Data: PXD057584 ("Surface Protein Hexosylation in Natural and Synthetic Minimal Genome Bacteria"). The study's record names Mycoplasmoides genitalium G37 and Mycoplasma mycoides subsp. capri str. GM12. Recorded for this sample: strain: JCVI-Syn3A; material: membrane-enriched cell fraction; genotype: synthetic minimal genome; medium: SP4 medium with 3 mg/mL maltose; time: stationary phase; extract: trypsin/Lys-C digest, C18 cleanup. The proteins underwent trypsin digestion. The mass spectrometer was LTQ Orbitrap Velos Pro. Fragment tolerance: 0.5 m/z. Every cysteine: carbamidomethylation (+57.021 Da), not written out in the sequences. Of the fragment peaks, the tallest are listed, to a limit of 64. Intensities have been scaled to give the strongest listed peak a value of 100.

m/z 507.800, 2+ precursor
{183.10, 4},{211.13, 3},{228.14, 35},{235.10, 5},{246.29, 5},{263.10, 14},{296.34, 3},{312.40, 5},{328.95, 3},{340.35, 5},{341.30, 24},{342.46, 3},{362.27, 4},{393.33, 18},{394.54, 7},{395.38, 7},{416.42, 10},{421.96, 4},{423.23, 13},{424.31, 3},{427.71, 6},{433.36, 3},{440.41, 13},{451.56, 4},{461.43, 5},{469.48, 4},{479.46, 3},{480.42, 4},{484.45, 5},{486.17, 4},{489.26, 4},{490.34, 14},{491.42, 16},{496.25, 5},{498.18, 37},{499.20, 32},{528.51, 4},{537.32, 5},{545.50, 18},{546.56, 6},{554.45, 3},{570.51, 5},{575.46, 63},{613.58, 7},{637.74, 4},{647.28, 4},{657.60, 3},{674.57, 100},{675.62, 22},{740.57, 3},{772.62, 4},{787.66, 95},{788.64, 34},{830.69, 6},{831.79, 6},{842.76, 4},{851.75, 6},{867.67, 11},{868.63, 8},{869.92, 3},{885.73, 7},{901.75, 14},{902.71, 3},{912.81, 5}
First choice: INIVNSNIK
Confidence: 0.99
Intensity explained: 55%
Cleavages seen: 5 of 8
Protein match: ABC transporter family protein (TS59_0010, A0AAE2JT38)
Measured neutral mass: 1013.585 Da
Order not shown by the fragments: S6-K9
Fragment annotation: 674.57 is y6+, 787.66 is y7+, 575.46 is y5+, 228.14 is b2+, 788.64 is y7+ iso1, 341.30 is b3+, 675.62 is y6+ iso1, 901.75 is y8+, 423.23 is b4-NH3+, 440.41 is b4+, 461.43 is y4+, 554.45 is b5+, 902.71 is y8+ iso1, 211.13 is b2-NH3+, 424.31 is b4-NH3+ iso1